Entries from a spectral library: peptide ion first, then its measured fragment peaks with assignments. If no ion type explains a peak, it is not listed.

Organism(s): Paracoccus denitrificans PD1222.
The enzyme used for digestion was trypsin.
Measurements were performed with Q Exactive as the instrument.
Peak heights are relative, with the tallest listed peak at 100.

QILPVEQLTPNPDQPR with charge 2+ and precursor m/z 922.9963
```
'169.13': 23 <internal PV-CO>
'175.12': 5 <y1+>
'187.14': 4 <internal LT-CO>
'197.13': 27 <internal PV>
'214.16': 49 <a2+>
'215.14': 5 <internal LT>
'224.14': 17 <b2-H2O+>
'225.12': 7 <b2-NH3+>
'242.15': 59 <b2+>
'272.17': 17 <y2+>
'310.21': 2 <internal LPV>
'326.17': 21 <internal PVE>
'337.22': 19 <b3-H2O+>
'338.21': 4 <b3-NH3+>
'343.20': 6 <internal QLT>
'355.23': 29 <b3+>
'371.19': 5 <internal EQL>
'400.23': 28 <y3+>
'439.26': 4 <internal LPVE>
'454.23': 23 <internal PVEQ>
'534.33': 5 <b5-NH3+>
'567.31': 15 <internal PVEQL>
'612.31': 15 <y5+>
'663.38': 2 <b6-NH3+>
'668.36': 10 <internal PVEQLT>
'680.40': 5 <b6+>
'745.88': 12 <y13++>
'802.43': 2 <y14++>
'808.45': 2 <b7+>
'823.41': 84 <y7+>
'914.00': 10 <prec-H2O++>
'1037.54': 28 <y9+>
'1165.60': 19 <y10+>
'1276.63': 2 <y11-H2O+>
'1294.64': 28 <y11+>
'1393.70': 7 <y12+>
'1490.76': 100 <y13+>
'1603.85': 13 <y14+>
```
Estimated probability: 99%

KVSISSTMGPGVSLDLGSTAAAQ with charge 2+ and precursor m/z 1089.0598
```
'171.11': 9 <internal LG>
'201.09': 21 <y2-NH3+>
'201.12': 10 <internal SI>
'218.11': 85 <y2+>
'244.13': 16 <internal GVS>
'289.15': 30 <y3+>
'315.17': 15 <internal TAAA>
'316.15': 13 <internal SLD>
'360.19': 23 <y4+>
'428.29': 21 <b4+>
'461.24': 16 <y5+>
'515.32': 13 <b5+>
'569.29': 18 <internal PGVSLD>
'602.35': 10 <b6+>
'605.29': 15 <y7+>
'703.40': 22 <b7+>
'718.37': 13 <y8+>
'721.37': 13 <b15-H2O++>
'730.38': 34 <b15++>
'786.92': 11 <b16++>
'806.43': 15 <b17-H2O++>
'815.44': 11 <b17++>
'816.42': 33 <b8-H2O+>
'834.44': 63 <b8+>
'873.46': 10 <b9-H2O+>
'891.46': 72 <b9+>
'900.46': 11 <b19-H2O++>
'935.98': 10 <b20-H2O++>
'980.51': 9 <b21++>
'1045.53': 13 <b11+>
'1126.59': 15 <b12-H2O+>
'1144.60': 100 <b12+>
'1231.64': 18 <b13+>
'1286.66': 19 <y14+>
'1343.68': 24 <y15+>
'1344.71': 41 <b14+>
'1459.75': 34 <b15+>
'1572.83': 33 <b16+>
'1629.85': 16 <b17+>
'1716.89': 11 <b18+>
'1960.00': 10 <b21+>
```
Estimated probability: 99%

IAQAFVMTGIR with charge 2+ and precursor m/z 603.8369
```
'84.05': 26 <immonium Q-NH3>
'86.10': 100 <immonium L/I>
'101.07': 85 <immonium Q>
'104.05': 45 <immonium M>
'120.08': 28 <immonium F>
'157.13': 35 <a2+>
'175.12': 20 <y1+>
'185.13': 35 <b2+>
'271.14': 14 <internal AQA>
'313.19': 31 <b3+>
'345.22': 11 <y3+>
'384.23': 8 <b4+>
'446.27': 18 <y4+>
'502.77': 32 <y9-H2O++>
'577.31': 47 <y5+>
'676.38': 46 <y6+>
'823.45': 67 <y7+>
'894.49': 69 <y8+>
'1005.52': 8 <y9-NH3+>
'1022.55': 21 <y9+>
'1093.58': 13 <y10+>
```
Estimated probability: 99%